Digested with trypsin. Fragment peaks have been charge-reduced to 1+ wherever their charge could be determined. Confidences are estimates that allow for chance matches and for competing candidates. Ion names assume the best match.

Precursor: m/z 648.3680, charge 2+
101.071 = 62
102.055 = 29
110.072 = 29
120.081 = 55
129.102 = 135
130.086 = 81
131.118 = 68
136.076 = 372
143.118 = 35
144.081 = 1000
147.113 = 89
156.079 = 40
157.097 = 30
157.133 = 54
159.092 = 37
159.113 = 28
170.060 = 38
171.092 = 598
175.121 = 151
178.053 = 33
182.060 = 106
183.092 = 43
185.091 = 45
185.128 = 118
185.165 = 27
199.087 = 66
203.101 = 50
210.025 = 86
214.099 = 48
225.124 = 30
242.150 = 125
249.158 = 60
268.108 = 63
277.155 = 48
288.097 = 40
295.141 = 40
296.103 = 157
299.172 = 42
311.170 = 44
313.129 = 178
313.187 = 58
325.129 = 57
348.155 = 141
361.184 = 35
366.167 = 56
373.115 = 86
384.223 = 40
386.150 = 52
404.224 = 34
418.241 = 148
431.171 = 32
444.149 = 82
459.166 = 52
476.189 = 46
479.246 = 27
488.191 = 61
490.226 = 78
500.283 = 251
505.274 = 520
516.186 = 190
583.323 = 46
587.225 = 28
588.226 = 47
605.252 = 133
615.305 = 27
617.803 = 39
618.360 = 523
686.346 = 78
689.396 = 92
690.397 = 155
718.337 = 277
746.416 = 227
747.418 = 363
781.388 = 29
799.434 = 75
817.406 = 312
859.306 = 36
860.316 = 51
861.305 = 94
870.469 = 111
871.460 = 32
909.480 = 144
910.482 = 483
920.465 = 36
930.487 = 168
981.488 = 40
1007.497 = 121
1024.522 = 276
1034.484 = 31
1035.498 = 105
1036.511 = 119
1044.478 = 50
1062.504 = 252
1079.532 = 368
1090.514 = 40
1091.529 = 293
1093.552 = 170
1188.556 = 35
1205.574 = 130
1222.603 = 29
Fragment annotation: imm Q = 101.071, y1-18 = 129.102, y1-17 = 130.086, y1 = 147.113, a2 = 157.133, b2 = 185.128, y5 = 500.283, y6 = 615.305, y7 = 686.346, y8 = 799.434, y9 = 870.469
Candidate sequences:
1. IALQAIADPANAK | 90%
Mods: none | Formula: C57H98N16O18 | Theoretical neutral mass: 1294.7245 Da | Precursor error: -2.4 ppm | Explained intensity: 9% | Bond coverage: 7 of 12 | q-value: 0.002 | Observed mass: 1294.721 Da